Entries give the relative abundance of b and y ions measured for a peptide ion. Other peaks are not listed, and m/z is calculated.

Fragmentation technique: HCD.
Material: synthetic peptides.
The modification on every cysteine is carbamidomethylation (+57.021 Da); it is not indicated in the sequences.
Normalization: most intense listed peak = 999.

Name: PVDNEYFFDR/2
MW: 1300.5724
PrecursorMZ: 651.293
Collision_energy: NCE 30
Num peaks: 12
175.119 519 y1
197.128 688 b2
290.146 86 y2
312.155 475 b3
437.214 221 y3
555.241 117 b5
584.283 318 y4
747.346 407 y5
876.389 183 y6
990.432 267 y7
1105.458 999 y8
1204.527 284 y9

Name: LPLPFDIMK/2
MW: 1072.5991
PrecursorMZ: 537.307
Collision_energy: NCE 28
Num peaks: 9
147.113 230 y1
211.144 560 b2
375.696 143 y6²⁺
432.238 150 y7²⁺
480.765 763 y8²⁺
683.376 124 b6
750.385 999 y6
863.470 217 y7
960.522 133 y8

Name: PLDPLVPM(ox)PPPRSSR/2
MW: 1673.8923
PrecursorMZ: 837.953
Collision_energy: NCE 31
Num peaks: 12
175.119 24 y1
211.144 47 b2
326.171 60 b3
520.769 44 y9²⁺
536.308 25 b5
635.376 58 b6
675.372 999 y12²⁺
732.885 7 y13²⁺
796.442 28 y7
879.464 8 b8
976.517 69 b9
1040.531 70 y9

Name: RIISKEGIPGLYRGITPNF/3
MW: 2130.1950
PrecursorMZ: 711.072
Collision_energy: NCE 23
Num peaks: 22
166.086 238 y1
280.129 34 y2
364.227 38 b6²⁺
377.182 519 y3
383.277 129 b3
449.279 409 b8²⁺
470.309 57 b4
478.230 191 y4
497.806 94 b9²⁺
582.859 88 b11²⁺
598.404 53 b5
617.833 999 y11²⁺
648.335 41 y6
664.390 40 b12²⁺
742.441 57 b13²⁺
827.494 278 b15²⁺
878.017 832 b16²⁺
897.552 500 b8
967.500 42 y8
983.565 137 b18²⁺
1137.605 38 y10
1234.658 358 y11

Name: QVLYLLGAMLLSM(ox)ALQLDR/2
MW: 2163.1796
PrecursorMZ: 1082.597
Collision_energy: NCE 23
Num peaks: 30
175.119 338 y1
228.134 93 b2
290.146 523 y2
341.218 277 b3
403.230 878 y3
504.282 278 b4
531.289 709 y4
617.366 534 b5
644.373 405 y5
715.410 657 y6
730.450 637 b6
787.471 181 b7
858.508 431 b8
862.445 233 y7
912.492 68 y16²⁺
949.477 829 y8
989.549 362 b9
1018.568 221 y18²⁺
1062.561 550 y9
1102.633 302 b10
1175.645 335 y10
1215.717 348 b11
1302.749 73 b12
1306.686 502 y11
1377.723 376 y12
1434.744 999 y13
1520.822 87 b14
1547.828 296 y14
1633.906 98 b15
1761.964 75 b16